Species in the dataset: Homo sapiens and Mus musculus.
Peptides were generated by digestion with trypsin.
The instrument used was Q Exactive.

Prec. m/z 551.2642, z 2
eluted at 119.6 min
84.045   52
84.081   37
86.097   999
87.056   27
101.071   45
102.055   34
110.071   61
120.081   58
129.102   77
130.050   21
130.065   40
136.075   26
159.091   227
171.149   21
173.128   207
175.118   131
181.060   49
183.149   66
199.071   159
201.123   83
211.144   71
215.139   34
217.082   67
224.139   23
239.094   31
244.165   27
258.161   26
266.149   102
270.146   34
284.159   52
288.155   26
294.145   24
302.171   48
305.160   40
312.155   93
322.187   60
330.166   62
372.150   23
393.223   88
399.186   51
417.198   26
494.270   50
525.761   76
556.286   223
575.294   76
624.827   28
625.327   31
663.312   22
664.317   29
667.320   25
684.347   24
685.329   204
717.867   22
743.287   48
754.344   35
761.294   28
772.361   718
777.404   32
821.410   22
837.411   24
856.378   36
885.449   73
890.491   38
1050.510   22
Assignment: (ac)-SSLSEYAFR (prob. 99%)
Mods: acetylation on the N-terminus
Chemical formula: C49H72N12O17
Calculated mass: 1100.5138 Da
Error: +0.0 ppm
Intensity explained: 69%
Bond coverage: 8 of 8
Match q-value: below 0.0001
Protein: Small ribosomal subunit protein mS33 (MRPS33, Q9Y291)
Protein's organism: Homo sapiens
Measured neutral mass: 1100.514 Da
Residues the ladder does not order: none
Fragment assignments:
84.045	immonium E-18
86.097	immonium L/I
102.055	a1
120.081	immonium F
130.050	b1
136.075	immonium Y
173.128	internal-SL-28
175.118	y1
199.071	b2-18
201.123	internal-SL
217.082	b2
270.146	internal-SLS-18
288.155	internal-SLS
302.171	a3
305.160	y2-17
312.155	b3-18
322.187	y2
330.166	b3
393.223	y3
399.186	b4-18
417.198	b4
556.286	y4
667.320	y5-18
685.329	y5
754.344	y6-18
772.361	y6
885.449	y7